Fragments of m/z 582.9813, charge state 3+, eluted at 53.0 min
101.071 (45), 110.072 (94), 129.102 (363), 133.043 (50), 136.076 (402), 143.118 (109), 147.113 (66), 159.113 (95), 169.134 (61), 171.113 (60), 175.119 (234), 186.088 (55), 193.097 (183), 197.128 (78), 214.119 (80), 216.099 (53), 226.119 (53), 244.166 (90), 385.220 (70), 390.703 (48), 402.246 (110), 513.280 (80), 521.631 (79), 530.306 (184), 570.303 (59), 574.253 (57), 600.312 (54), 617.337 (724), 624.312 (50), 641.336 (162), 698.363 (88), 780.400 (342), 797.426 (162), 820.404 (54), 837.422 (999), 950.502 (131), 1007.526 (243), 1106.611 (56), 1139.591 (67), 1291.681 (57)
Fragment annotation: y1 +R = 175.119 | y3 +NI = 402.246 | y4 +Q = 530.306 | y5 +S = 617.337 | y6 +Y = 780.400 | y6 2+ = 390.703 | y7 +G = 837.422 | y8 +L = 950.502 | y9 +G = 1007.526 | y12 +GQV = 1291.681 | b2 +VN = 214.119 | b5 +NKG = 513.280 | b6 +Q = 641.336 | b8 +VG = 797.426 | y3-NH3 = 385.220 | y5-NH3 = 600.312 | b6-NH3 = 624.312 | int GL-CO = 143.118 | int GL = 171.113 | int GQ = 186.088 | int SQ = 216.099 | immonium Q = 101.071 | immonium Y = 136.076
Match: VNNKGQVGLGYSQNIR
ID confidence: high
PTMs: none | Chemical formula: C74H123N25O24 | Calculated monoisotopic mass: 1745.9173 Da | Precursor mass error: +2.7 ppm | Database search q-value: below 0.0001

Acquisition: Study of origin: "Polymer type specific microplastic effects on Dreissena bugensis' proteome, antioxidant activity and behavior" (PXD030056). The sample was sourced from Dreissena rostriformis bugensis. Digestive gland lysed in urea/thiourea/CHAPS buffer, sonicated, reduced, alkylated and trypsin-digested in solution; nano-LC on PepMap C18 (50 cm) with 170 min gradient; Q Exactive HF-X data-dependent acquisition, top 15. Recorded for this sample: material: digestive gland. Digestion of the proteins employed trypsin. What were the spectra measured on? Q Exactive HF-X.